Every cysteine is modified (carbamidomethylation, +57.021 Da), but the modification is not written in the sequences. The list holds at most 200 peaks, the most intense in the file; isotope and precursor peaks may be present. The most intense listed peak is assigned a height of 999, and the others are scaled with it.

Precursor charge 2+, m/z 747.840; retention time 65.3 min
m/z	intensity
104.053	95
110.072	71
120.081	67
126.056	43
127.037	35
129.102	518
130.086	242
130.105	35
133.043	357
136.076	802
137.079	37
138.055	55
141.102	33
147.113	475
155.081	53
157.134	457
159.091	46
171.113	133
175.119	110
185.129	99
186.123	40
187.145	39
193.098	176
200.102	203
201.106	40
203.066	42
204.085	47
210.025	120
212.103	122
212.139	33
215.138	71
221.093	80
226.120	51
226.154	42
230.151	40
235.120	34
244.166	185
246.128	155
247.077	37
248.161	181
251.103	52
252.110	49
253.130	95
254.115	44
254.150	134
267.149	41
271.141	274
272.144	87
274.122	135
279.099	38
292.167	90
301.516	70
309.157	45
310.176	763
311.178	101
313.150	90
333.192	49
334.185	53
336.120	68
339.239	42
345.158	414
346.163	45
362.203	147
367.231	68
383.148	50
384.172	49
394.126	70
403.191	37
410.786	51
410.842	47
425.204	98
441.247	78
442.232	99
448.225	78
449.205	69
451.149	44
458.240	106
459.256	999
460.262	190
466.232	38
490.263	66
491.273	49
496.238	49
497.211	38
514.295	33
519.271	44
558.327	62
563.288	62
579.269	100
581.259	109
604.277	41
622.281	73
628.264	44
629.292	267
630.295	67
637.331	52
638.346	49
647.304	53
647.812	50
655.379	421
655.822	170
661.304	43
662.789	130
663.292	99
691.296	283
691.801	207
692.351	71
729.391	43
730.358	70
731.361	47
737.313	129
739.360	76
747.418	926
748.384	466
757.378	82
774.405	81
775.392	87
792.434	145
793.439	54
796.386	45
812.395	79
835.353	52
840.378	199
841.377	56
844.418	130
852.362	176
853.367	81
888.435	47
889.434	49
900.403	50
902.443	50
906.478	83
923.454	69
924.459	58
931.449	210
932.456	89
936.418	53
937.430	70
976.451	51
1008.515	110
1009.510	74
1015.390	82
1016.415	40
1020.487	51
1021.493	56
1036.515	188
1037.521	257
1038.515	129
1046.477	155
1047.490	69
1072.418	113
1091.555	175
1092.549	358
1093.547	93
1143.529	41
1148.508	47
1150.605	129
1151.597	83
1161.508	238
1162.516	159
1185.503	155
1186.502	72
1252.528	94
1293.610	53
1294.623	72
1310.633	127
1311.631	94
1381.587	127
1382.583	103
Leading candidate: IGYDDSSKGFDYK
Certainty: confident
Chemical formula: C67H95N15O24
Calculated monoisotopic mass: 1493.6674 Da
Share of listed intensity explained: 30%
Bond coverage: 10 of 12
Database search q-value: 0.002
Protein: S-adenosylmethionine synthase (DPMN_024154, A0A9D4RC16)
Order taken from the database: S7-K8, G9-F10
Marked peaks: [(147.113, "y1"), (310.176, "y2"), (425.204, "y3"), (629.292, "y5"), (844.418, "y7"), (931.449, "y8"), (466.232, "y8++"), (1046.477, "y9"), (1161.508, "y10"), (581.259, "y10++"), (662.789, "y11++"), (1381.587, "y12"), (691.296, "y12++"), (171.113, "b2"), (449.205, "b4"), (1185.503, "b11"), (129.102, "y1-H2O"), (130.086, "y1-NH3"), (292.167, "y2-H2O"), (333.192, "int(KGF)"), (336.120, "int(GYD)"), (394.126, "int(YDD)"), (451.149, "int(GYDD)"), (120.081, "F immonium"), (136.076, "Y immonium"), (130.105, "y1-H2O M+1"), (137.079, "Y immonium M+1"), (311.178, "y2 M+1"), (630.295, "y5 M+1"), (663.292, "y11++ M+1"), (691.801, "y12++ M+1"), (932.456, "y8 M+1"), (1162.516, "y10 M+1"), (1186.502, "b11 M+1"), (1382.583, "y12 M+1")]

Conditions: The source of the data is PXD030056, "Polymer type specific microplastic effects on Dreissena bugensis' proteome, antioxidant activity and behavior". Species: Dreissena rostriformis bugensis. Conditions of this sample: material: digestive gland. Enzyme: trypsin. Instrument used: Q Exactive HF-X.